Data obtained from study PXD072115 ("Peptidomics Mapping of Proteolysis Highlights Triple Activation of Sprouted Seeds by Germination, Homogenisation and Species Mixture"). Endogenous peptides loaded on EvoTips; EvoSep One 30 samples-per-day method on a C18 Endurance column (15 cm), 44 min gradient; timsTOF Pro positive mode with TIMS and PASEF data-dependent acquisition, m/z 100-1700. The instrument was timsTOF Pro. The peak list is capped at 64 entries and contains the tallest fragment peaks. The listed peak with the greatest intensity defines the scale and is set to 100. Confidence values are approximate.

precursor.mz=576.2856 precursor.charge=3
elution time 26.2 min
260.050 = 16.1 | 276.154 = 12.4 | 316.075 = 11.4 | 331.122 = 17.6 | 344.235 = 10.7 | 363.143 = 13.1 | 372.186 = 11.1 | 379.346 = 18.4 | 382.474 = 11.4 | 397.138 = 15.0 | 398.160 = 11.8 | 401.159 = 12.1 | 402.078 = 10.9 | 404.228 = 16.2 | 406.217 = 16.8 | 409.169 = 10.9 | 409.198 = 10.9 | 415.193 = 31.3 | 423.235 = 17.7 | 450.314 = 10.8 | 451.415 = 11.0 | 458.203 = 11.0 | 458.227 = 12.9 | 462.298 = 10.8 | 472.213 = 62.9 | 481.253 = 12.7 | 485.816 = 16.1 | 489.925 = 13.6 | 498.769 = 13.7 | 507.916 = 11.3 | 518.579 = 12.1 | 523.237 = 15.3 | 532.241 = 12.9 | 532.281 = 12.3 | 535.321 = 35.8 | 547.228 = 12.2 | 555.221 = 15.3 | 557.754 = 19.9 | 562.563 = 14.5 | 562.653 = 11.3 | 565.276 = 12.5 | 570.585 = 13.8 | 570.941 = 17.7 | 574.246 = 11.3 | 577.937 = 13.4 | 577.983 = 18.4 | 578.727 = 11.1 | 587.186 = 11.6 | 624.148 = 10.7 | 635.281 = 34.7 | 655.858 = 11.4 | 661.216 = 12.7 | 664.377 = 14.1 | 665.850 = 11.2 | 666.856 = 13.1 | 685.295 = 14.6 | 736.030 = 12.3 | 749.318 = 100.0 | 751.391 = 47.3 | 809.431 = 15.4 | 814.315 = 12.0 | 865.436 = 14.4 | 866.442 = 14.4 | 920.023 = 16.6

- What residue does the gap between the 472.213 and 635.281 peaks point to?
  A gap of 163.068 fits tyrosine (Y), residue mass 163.063.

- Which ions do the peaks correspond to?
  535.321 -> y4, 751.391 -> y6 +SE, 865.436 -> y7 +N, 415.193 -> b3 +REE, 472.213 -> b4 +G, 635.281 -> b5 +Y, 749.318 -> b6 +N, 532.241 -> b9^2 +LNS, 404.228 -> y3-18, 481.253 -> y8-17^2, 523.237 -> b9-18^2, 331.122 -> NSE internal, 866.442 -> y7 13C

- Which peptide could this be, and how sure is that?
  REEGYNLNSEIQFK - very strong

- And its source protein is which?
  Late embryogenesis abundant protein At3g53040 (LOC101492177, A0A1S3E2A8, Cicer arietinum), residues 32 to 45.